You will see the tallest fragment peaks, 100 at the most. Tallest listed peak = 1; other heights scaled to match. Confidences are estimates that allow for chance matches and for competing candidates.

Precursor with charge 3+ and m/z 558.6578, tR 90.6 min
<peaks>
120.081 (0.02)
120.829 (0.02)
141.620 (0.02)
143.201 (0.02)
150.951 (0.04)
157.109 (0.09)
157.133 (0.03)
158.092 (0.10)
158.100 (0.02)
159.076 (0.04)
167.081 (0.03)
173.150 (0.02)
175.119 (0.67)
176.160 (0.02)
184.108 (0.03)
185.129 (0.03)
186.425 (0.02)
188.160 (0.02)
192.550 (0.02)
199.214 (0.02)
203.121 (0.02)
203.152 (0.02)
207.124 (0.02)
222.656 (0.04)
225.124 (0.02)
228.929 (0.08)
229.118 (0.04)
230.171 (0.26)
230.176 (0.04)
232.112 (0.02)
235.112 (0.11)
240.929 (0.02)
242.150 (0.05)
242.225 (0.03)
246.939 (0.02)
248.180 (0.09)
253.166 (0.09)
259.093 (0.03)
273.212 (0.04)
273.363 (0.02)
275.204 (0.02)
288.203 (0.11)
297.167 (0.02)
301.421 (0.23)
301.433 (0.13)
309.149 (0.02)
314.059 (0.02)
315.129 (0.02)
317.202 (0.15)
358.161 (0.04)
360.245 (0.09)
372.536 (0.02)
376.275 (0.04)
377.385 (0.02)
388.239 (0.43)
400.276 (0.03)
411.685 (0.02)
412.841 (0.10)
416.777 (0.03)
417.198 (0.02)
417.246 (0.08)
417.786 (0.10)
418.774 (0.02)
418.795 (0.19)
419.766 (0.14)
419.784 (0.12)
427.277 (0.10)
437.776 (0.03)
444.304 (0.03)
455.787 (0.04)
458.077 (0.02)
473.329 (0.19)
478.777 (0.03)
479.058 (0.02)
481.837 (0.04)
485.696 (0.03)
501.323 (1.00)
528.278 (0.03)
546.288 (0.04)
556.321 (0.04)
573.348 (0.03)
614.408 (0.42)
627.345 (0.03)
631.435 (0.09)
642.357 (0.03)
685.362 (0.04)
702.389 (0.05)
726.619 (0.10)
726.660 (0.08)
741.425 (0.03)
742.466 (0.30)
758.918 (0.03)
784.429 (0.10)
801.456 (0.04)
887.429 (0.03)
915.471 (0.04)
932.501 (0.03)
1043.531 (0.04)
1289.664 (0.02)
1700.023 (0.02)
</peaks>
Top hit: (tmt)-SALLQMVEELRR
Chance of being right: 99%
Formula: C69[13C]4H129N20[15N]O21S
Monoisotopic mass: 1672.9497 Da
Precursor error: +1.1 ppm
Share of listed intensity explained: 59%
Backbone bonds with an ion: 10 of 11
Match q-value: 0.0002
Organism: Mus musculus
Precursor neutral mass: 1672.952 Da
Ion assignments: 501.323 b_3; 175.119 y_1; 388.239 b_2; 614.408 b_4; 742.466 b_5; 230.171 whole tag; 473.329 a_3; 317.202 b_1; 158.092 y_1-NH3; 427.277 y_3-NH3; 784.429 y_6-NH3; 157.109 y_1-H2O; 360.245 a_2; 242.150 internal LQ; 702.389 y_5; 229.118 internal VE; 915.471 y_7-NH3; 685.362 y_5-NH3; 358.161 internal VEE; 1043.531 y_8-NH3; 222.656 y_3++; 556.321 y_4-NH3; 801.456 y_6; 259.093 internal EE; 528.278 internal EELR; 157.133 internal AL-CO; 185.129 internal AL; 741.425 b_11-H2O++; 444.304 y_3; 932.501 y_7; 573.348 y_4

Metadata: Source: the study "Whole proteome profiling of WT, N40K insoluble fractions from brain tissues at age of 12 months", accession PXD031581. Sample origin: Mus musculus. Experimental condition: run type: fraction series; material: hippocampus; time: 12 months of age; extract: RIPA-insoluble fraction (8 M urea, 2% SDS); tmt mix: wild type and N40K transgenic; fraction: 36. Cleavage enzyme: trypsin. The mass spectrometer used was Q Exactive HF, with HCD as the fragmentation method.